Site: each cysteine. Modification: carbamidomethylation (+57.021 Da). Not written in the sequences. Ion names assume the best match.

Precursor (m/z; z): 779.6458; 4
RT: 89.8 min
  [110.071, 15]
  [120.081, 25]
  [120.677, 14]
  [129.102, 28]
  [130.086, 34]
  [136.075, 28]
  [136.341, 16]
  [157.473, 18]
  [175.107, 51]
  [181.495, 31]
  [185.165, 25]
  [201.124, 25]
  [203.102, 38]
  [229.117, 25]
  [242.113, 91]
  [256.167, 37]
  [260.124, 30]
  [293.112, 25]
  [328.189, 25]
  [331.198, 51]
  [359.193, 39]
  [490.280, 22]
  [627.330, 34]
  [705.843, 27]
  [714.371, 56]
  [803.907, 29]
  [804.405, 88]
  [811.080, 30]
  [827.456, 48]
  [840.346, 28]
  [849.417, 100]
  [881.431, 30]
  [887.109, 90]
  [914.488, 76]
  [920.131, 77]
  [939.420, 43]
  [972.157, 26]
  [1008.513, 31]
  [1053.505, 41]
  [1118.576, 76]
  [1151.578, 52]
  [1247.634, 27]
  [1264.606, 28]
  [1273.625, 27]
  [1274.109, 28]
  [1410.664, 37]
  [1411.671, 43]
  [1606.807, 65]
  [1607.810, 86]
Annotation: 490.280 [y(4)] | 714.371 [y(6) +SH] | 827.456 [y(7) +L] | 914.488 [y(8) +S] | 1118.576 [y(10) +GF] | 203.102 [b(2) +TT] | 260.124 [b(3) +G] | 359.193 [b(4) +V] | 705.843 [b(15)²⁺] | 1606.807 [b(17) +VP] | 803.907 [b(17)²⁺] | 1264.606 [y(24)-NH3²⁺] | 242.113 [b(3)-H2O] | 175.107 [a(2)] | 331.198 [a(4)] | 201.124 [internal-VT] | 229.117 [internal-LD] | 256.167 [internal-GVV] | 293.112 [internal-YE] | 328.189 [internal-VLD] | 110.071 [imm. H] | 120.081 [imm. F] | 136.075 [imm. Y] | 1607.810 [b(17)+i]
Proposed peptide: TTGVVLDSGDGVTHAVPVYEGFSLSHAIMR
Est. probability: 0.90
Close rivals: none
Modifications: none
Monoisotopic mass: 3114.5444 Da
Precursor error: +3.1 ppm
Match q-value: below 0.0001
Source protein: Actin-related protein ARP1 (ARP1, A0A125YU22)
Neutral mass: 3114.554 Da

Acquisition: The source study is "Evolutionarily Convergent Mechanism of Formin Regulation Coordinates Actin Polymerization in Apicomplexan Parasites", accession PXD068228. Species of origin: Toxoplasma gondii ME49. Experimental condition: strain: ME49; extract: in-gel tryptic digest. Protease for the digest: trypsin. The instrument in this experiment was Orbitrap Eclipse.